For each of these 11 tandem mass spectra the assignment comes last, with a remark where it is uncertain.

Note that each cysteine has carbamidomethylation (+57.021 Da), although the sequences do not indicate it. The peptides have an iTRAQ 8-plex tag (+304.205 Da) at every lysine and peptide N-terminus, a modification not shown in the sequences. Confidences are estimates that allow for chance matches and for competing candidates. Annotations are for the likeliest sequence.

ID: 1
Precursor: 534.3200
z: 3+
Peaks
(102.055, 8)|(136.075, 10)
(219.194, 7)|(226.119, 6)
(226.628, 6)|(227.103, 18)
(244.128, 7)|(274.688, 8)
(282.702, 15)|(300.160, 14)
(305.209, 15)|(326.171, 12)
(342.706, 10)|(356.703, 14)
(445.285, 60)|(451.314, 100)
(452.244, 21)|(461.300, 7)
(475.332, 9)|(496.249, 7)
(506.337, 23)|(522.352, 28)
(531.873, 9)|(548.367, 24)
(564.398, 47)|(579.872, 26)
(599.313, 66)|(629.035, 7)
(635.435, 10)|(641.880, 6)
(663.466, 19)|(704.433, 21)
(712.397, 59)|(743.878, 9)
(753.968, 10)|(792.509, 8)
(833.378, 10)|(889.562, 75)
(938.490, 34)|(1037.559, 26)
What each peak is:
451.314 y1+ +K
564.398 y2+ +I
282.702 y2++
663.466 y3+ +V
792.509 y4+ +Q[Deamidated]
889.562 y5+ +P
445.285 y5++
452.244 b1+ +M[Oxidation]
599.313 b2+ +F
712.397 b3+ +L
938.490 b5+ +PQ[Deamidated]
1037.559 b6+ +V
227.103 internal-PQ[Deamidated]
326.171 internal-PQ[Deamidated]V
305.209 cleaved tag
Interpretation: M[Oxidation]FLPQ[Deamidated]VIK
Certainty: 0.99
Monoisotopic mass: 1599.9520 Da
Error: -8.6 ppm
Matched intensity: 66%
Bond coverage: 7 of 7

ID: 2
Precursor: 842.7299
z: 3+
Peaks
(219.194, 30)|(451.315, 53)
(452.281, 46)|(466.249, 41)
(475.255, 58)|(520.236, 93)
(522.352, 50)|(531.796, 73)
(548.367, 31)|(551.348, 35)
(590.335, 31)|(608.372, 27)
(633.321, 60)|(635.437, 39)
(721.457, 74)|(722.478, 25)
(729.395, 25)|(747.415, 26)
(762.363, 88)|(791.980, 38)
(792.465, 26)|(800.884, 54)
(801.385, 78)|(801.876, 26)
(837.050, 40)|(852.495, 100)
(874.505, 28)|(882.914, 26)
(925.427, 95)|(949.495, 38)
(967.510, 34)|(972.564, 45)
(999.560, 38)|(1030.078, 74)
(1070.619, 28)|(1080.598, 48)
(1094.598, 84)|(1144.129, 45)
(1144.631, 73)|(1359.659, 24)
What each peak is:
520.236 y4+
633.321 y5+ +L
762.363 y6+ +E
925.427 y7+ +Y
452.281 b1+ +F
551.348 b2+ +V
608.372 b3+ +G
721.457 b4+ +L
852.495 b5+ +M
999.560 b6+ +F
Interpretation: FVGLMFDEDNQYELSEER with an M+1 precursor
Certainty: 0.85
Not ruled out: FVGLMFDEDN[Deamidated]QYELSEER, probability 0.10; FVGLMFDEDNQ[Deamidated]YELSEER, probability 0.05
Monoisotopic mass: 2524.1735 Da
Matched intensity: 34%
Bond coverage: 10 of 17

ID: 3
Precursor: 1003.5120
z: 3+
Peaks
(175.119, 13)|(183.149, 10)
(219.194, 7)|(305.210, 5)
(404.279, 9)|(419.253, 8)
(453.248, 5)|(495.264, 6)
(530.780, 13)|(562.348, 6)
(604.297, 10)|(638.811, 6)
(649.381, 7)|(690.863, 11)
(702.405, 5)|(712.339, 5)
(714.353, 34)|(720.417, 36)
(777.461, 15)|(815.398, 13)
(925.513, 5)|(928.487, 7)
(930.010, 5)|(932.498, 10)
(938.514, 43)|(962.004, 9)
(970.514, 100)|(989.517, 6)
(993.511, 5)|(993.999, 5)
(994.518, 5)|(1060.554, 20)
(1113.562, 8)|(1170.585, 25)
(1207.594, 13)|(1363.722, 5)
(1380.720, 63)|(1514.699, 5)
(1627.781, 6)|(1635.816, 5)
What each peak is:
175.119 y1+ +R
714.353 y6+
815.398 y7+ +T
928.487 y8+ +L
1113.562 y10+ +GQ
1170.585 y11+ +G
1380.720 y13+ +PI
690.863 y13++
404.279 b1+ +V
562.348 b3+ +SA
649.381 b4+ +S
720.417 b5+ +A
932.498 b7+ +PD
989.517 b8+ +G
1060.554 b9+ +A
1207.594 b10+ +M[Oxidation]
1514.699 b12+ +CF
1627.781 b13+ +L
702.405 b5-H2O+
453.248 internal-PIGGQ
305.210 cleaved tag
Interpretation: VSASAPDGAM[Oxidation]CFLPIGGQLTPEQGQR with an M+1 precursor
Certainty: 0.99
Monoisotopic mass: 3006.4846 Da
Matched intensity: 53%
Bond coverage: 16 of 25

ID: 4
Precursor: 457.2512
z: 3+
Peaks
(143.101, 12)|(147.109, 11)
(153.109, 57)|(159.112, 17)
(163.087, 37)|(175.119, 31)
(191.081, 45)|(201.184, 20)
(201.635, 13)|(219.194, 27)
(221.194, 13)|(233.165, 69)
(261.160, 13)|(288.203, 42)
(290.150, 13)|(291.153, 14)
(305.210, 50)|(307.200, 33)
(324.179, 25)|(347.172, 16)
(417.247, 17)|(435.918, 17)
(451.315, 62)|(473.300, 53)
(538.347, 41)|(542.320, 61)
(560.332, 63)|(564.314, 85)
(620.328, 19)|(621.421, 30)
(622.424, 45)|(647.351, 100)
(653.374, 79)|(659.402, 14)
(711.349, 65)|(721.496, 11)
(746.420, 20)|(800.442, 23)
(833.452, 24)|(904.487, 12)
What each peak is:
175.119 y1+ +R
288.203 y2+ +L
417.247 y3+ +E
564.314 y4+ +F
711.349 y5+ +M[Oxidation]
473.300 b2+ +PA
560.332 b3+ +S
659.402 b4+ +V
647.351 y5-CH4SO+
347.172 y5-H2O++
746.420 y6-CH4SO+
833.452 y7-CH4SO+
904.487 y8-CH4SO+
542.320 b3-H2O+
435.918 precursor-CH4SO+++
305.210 cleaved tag
Interpretation: PASVM[Oxidation]FELR
Certainty: 0.99
Monoisotopic mass: 1368.7378 Da
Error: -4.4 ppm
Matched intensity: 48%
Bond coverage: 7 of 8

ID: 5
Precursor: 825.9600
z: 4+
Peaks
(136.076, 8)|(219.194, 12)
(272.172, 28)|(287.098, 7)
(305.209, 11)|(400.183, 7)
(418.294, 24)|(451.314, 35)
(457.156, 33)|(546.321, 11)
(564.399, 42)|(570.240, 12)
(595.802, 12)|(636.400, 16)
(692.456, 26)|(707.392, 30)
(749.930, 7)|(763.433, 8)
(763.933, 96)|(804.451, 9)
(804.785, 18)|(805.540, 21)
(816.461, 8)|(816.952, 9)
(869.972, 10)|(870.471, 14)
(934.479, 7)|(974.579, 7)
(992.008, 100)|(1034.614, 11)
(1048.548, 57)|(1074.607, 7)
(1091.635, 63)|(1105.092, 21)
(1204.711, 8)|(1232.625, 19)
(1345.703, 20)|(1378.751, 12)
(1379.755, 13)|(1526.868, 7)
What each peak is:
451.314 y1+ +K
564.399 y2+ +L
692.456 y3+ +Q
805.540 y4+ +L
1034.614 y6+ +NN[Deamidated]
1091.635 y7+ +G
546.321 y7++
1204.711 y8+ +I
636.400 b3+ +AFL
707.392 b11++
1526.868 b12+ +L
763.933 b12++
869.972 b14++ +PD
934.479 b15++ +E
992.008 b16++ +D
1048.548 b17++ +L
1105.092 b18++ +I
1074.607 y7-NH3+
287.098 internal-GNN[Deamidated]
400.183 internal-IGNN[Deamidated]
457.156 internal-PDED
570.240 internal-PDEDL
305.209 cleaved tag
870.471 b14++ iso1
Interpretation: AFLPGSHLTGQLPDEDLIGNN[Deamidated]LQLK with an M+1 precursor
Certainty: 0.70
Not ruled out: AFLPGSHLTGQLPDEDLIGN[Deamidated]NLQLK with an M+1 precursor, probability 0.20

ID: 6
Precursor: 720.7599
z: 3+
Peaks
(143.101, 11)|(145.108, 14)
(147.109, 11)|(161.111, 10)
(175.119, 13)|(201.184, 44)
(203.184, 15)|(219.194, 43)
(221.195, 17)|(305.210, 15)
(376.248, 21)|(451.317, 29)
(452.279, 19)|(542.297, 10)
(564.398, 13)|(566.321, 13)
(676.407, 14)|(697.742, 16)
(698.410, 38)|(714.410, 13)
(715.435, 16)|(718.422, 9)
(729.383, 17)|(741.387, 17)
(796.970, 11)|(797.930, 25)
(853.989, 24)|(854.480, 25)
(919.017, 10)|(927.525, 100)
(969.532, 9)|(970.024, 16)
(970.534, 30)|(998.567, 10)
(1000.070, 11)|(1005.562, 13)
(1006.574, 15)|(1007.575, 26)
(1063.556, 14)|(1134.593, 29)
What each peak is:
451.317 y1+ +K
564.398 y2+ +L
715.435 y10++
796.970 y11++ +Y
853.989 y12++ +N
452.279 b1+ +F
566.321 b2+ +N
729.383 b3+ +Y
542.297 b6++ +PTR
741.387 b10++
797.930 b11++ +I
854.480 b12++ +L
714.410 precursor-NH3+++
305.210 cleaved tag
Interpretation: FNYPTRPTEAILK with an M+2 precursor
Certainty: 0.99
Monoisotopic mass: 2157.2407 Da
Matched intensity: 31%
Bond coverage: 7 of 12

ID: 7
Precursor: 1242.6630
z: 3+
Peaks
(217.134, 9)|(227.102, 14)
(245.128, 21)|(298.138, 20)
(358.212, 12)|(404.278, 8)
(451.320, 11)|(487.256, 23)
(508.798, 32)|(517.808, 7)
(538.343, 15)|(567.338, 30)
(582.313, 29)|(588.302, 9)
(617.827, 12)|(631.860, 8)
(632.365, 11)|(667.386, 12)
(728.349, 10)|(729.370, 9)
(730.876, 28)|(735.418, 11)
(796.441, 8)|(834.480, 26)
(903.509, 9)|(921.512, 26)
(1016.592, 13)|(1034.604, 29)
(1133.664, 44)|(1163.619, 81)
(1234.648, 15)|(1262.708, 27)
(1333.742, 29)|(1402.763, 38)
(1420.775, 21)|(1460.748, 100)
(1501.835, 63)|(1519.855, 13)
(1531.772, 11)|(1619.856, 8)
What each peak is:
451.320 y1+ +K
538.343 y2+ +S
667.386 y3+ +E
796.441 y4+ +E
1163.619 y9+
582.313 y9++
1234.648 y10+ +A
617.827 y10++
1460.748 y12+ +PE
730.876 y12++
1531.772 y13+ +A
404.278 b1+ +V
735.418 b4+ +TET
834.480 b5+ +V
921.512 b6+ +S
1034.604 b7+ +L
1133.664 b8+ +V
1262.708 b9+ +E
1333.742 b10+ +A
1420.775 b11+ +S
1519.855 b12+ +V
903.509 b6-H2O+
1016.592 b7-H2O+
1402.763 b11-H2O+
1501.835 b12-H2O+
217.134 internal-PF-CO
227.102 internal-PE
245.128 internal-PF
298.138 internal-APE
358.212 internal-PFL
487.256 internal-PFLE
588.302 internal-PFLET
Interpretation: VTETVSLVEASVPFLETSAPEAPGGGVEESK with an M+1 precursor
Certainty: 0.99
Monoisotopic mass: 3723.9556 Da
Matched intensity: 87%
Bond coverage: 18 of 30

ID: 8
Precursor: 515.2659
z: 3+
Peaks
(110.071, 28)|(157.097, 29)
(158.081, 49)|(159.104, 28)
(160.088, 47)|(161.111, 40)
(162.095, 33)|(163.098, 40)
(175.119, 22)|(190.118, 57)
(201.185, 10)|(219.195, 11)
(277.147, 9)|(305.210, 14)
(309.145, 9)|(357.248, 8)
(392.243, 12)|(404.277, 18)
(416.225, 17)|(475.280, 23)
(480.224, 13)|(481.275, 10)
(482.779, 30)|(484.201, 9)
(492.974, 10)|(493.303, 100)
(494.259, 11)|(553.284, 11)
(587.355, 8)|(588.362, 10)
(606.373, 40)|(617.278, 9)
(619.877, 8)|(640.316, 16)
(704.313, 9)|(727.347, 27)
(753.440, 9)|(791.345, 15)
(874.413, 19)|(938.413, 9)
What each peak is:
175.119 y1+ +R
480.224 y4+ +SM[Oxidation]A
617.278 y5+ +H
309.145 y5++
704.313 y6+ +S
791.345 y7+ +S
938.413 y8+ +F
392.243 b1+ +S
606.373 b3+ +TI
753.440 b4+ +F
416.225 y4-CH4SO+
553.284 y5-CH4SO+
277.147 y5-CH4SO++
640.316 y6-CH4SO+
727.347 y7-CH4SO+
874.413 y8-CH4SO+
475.280 b2-H2O+
588.362 b3-H2O+
110.071 H immonium
305.210 cleaved tag
Interpretation: STIFSSHSM[Oxidation]AR
Certainty: 0.99
Monoisotopic mass: 1542.7767 Da
Error: -0.6 ppm
Matched intensity: 36%
Bond coverage: 7 of 10

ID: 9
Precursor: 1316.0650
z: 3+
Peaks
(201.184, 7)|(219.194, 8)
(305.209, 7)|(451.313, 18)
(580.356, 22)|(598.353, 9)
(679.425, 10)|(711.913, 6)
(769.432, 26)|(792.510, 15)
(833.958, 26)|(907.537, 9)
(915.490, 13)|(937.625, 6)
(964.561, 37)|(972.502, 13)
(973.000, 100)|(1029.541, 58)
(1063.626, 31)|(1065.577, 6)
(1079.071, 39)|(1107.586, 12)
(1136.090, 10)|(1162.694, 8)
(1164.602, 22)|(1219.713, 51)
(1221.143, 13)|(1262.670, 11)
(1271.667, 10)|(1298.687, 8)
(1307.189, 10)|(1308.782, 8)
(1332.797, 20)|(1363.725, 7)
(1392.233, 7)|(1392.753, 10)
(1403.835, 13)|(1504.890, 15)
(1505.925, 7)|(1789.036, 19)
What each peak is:
451.313 y1+ +K
580.356 y2+ +E
679.425 y3+ +V
792.510 y4+ +L
907.537 y5+ +D
964.561 y6+ +G
1063.626 y7+ +V
1162.694 y8+ +V
1219.713 y9+ +G
1332.797 y10+ +L
1403.835 y11+ +A
1504.890 y12+ +T
1789.036 y16+
937.625 b3+ +SKI
598.353 b5++ +EE
1308.782 b6+ +I
711.913 b7++ +N
769.432 b8++ +D
833.958 b9++ +E
915.490 b10++ +Y
973.000 b11++ +D
1029.541 b12++ +L
1079.071 b13++ +V
1107.586 b14++ +G
1136.090 b15++ +G
1164.602 b16++ +G
1221.143 b17++ +L
1271.667 b18++ +T
1307.189 b19++ +A
1363.725 b20++ +L
1392.233 b21++ +G
1262.670 b18-H2O++
1298.687 b19-NH3++
305.209 cleaved tag
Interpretation: SKIEEINDEYDLVGGGLTALGVVGDLVEK with an M+1 precursor
Certainty: 0.98
Monoisotopic mass: 3944.1762 Da
Matched intensity: 93%
Bond coverage: 25 of 28

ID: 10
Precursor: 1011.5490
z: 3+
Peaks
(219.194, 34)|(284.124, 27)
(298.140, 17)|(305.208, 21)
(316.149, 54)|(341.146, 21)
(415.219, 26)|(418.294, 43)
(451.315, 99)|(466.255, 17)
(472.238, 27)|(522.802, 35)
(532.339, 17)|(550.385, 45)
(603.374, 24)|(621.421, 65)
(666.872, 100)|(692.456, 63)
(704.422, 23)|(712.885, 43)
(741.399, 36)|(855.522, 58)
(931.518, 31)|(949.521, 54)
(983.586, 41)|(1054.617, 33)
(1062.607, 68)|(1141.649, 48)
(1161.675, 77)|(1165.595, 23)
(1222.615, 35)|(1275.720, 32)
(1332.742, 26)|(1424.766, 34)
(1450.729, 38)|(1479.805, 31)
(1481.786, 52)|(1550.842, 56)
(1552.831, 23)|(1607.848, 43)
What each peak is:
451.315 y1+ +K
550.385 y2+ +V
621.421 y3+ +A
692.456 y4+ +A
855.522 y5+ +Y
983.586 y6+ +Q
1054.617 y7+ +A
1141.649 y8+ +S
1424.766 y11+ +PGE
712.885 y11++
1481.786 y12+ +G
741.399 y12++
1552.831 y13+ +A
418.294 b1+ +I
532.339 b2+ +N
603.374 b3+ +A
704.422 b4+ +T
949.521 b7+ +SGT
1062.607 b8+ +L
1161.675 b9+ +V
1275.720 b10+ +N
1332.742 b11+ +G
1479.805 b12+ +F
1550.842 b13+ +A
931.518 b7-H2O+
284.124 internal-PGE
341.146 internal-GPGE
Interpretation: INATSGTLVNGFAGPGESAQYAAVK with an M+1 precursor
Certainty: 0.99
Monoisotopic mass: 3030.6236 Da
Matched intensity: 71%
Bond coverage: 20 of 24

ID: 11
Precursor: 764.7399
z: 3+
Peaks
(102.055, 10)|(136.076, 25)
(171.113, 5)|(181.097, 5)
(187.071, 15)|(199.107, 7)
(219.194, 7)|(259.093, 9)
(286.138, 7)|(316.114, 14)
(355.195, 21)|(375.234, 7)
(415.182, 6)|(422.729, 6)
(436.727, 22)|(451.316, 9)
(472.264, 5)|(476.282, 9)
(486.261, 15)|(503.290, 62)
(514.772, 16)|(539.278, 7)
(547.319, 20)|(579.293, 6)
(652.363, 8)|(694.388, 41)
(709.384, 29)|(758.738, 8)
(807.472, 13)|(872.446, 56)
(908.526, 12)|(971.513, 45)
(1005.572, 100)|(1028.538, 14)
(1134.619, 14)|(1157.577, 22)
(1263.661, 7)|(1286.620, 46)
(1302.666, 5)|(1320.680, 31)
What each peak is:
375.234 y3+ +SIR
476.282 y4+ +T
547.319 y5+ +A
694.388 y6+ +F
807.472 y7+ +L
908.526 y8+ +T
1005.572 y9+ +P
503.290 y9++
1134.619 y10+ +E
1263.661 y11+ +Q[Deamidated]
1320.680 y12+ +G
539.278 b2+ +SM[Oxidation]
652.363 b3+ +I
709.384 b4+ +G
872.446 b5+ +Y
971.513 b6+ +V
1028.538 b7+ +G
1157.577 b8+ +Q[Deamidated]
1286.620 b9+ +E
1302.666 y12-H2O+
171.113 internal-IG
181.097 internal-PT-H2O
187.071 internal-GQ[Deamidated]
199.107 internal-PT
259.093 internal-Q[Deamidated]E
286.138 internal-VGQ[Deamidated]
316.114 internal-GQ[Deamidated]E
415.182 internal-VGQ[Deamidated]E
102.055 E immonium
136.076 Y immonium
Interpretation: SM[Oxidation]IGYVGQ[Deamidated]EPTLFATSIR with an M+1 precursor
Certainty: 0.90
Monoisotopic mass: 2290.1822 Da
Matched intensity: 85%
Bond coverage: 14 of 17

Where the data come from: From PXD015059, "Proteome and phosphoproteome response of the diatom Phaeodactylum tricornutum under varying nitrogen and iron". This one is from Phaeodactylum tricornutum. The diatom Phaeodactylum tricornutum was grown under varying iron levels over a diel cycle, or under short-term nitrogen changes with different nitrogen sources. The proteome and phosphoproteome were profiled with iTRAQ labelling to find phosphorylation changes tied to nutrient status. For digestion, trypsin was used. Acquired on LTQ Orbitrap Velos.